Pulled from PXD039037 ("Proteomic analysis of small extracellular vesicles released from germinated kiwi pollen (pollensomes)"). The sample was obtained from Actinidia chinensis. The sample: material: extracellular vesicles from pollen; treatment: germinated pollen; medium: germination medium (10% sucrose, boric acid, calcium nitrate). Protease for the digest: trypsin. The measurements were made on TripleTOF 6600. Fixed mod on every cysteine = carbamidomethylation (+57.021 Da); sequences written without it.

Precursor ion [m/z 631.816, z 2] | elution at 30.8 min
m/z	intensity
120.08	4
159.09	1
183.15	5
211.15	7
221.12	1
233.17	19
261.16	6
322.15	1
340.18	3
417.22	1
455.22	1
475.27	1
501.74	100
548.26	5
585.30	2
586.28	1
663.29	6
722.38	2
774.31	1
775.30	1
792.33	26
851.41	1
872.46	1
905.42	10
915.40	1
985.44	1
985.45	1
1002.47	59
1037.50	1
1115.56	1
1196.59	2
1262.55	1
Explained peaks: {"417.22": "y3", "548.26": "y4", "663.29": "y5", "792.33": "y6", "905.42": "y7", "1002.47": "y8", "501.74": "y8++", "1115.56": "y9", "261.16": "b2", "774.31": "y6-H2O", "775.30": "y6-NH3", "985.44": "y8-NH3", "233.17": "a2", "183.15": "int IP-CO", "211.15": "int IP", "120.08": "F immonium"}
Best candidate: FIPLEDMQNR
Match confidence: 99%
Mods: none
Elemental formula: C55H87N15O17S
Calculated mass: 1261.6125 Da
Backbone bonds with an ion: 7 of 9
Taxon: Actinidia chinensis
Stretches of unproven order: Q8-R10